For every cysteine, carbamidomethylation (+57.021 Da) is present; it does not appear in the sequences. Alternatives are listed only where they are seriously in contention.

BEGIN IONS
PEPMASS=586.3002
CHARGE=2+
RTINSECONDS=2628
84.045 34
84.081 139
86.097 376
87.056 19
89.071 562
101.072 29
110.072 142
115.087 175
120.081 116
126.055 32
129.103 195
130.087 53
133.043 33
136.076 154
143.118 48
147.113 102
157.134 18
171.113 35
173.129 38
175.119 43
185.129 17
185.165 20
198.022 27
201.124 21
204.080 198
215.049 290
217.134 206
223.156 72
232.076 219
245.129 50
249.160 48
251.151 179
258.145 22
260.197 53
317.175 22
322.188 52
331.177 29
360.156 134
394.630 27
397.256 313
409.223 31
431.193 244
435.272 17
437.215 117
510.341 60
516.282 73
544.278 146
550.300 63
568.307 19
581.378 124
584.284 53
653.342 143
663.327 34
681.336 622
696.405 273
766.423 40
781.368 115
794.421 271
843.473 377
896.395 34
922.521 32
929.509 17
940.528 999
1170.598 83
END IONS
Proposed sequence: ACPFDAIHIK
Assignment confidence: 0.99
Formula: C53H82N14O14S
Calculated monoisotopic mass: 1170.5856 Da
Precursor mass error: +0.2 ppm
Intensity explained: 68%
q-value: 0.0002
Observed mass: 1170.586 Da
Residues whose order the peaks leave open: A1-C2
Explained peaks:
| m/z | ion |
|---|---|
| 84.081 | imm K-NH3 |
| 86.097 | imm L/I |
| 110.072 | imm H |
| 120.081 | imm F |
| 129.103 | y1-H2O |
| 130.087 | y1-NH3 |
| 133.043 | imm C(cam) |
| 147.113 | y1 |
| 157.134 | AI-CO internal |
| 185.129 | AI internal |
| 204.080 | a2 |
| 217.134 | PF-CO internal |
| 223.156 | IH-CO internal |
| 232.076 | b2 |
| 245.129 | PF internal |
| 251.151 | IH internal |
| 260.197 | y2 |
| 322.188 | AIH internal |
| 360.156 | PFD internal |
| 397.256 | y3 |
| 431.193 | PFDA internal |
| 435.272 | AIHI internal |
| 437.215 | DAIH internal |
| 510.341 | y4 |
| 544.278 | PFDAI internal |
| 581.378 | y5 |
| 681.336 | PFDAIH internal |
| 696.405 | y6 |
| 843.473 | y7 |
| 922.521 | y8-H2O |
| 940.528 | y8 |

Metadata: Experimental condition: organism: Treponema phagedenis; material: cell pellet. Digested with trypsin. Instrument for these spectra: Q Exactive.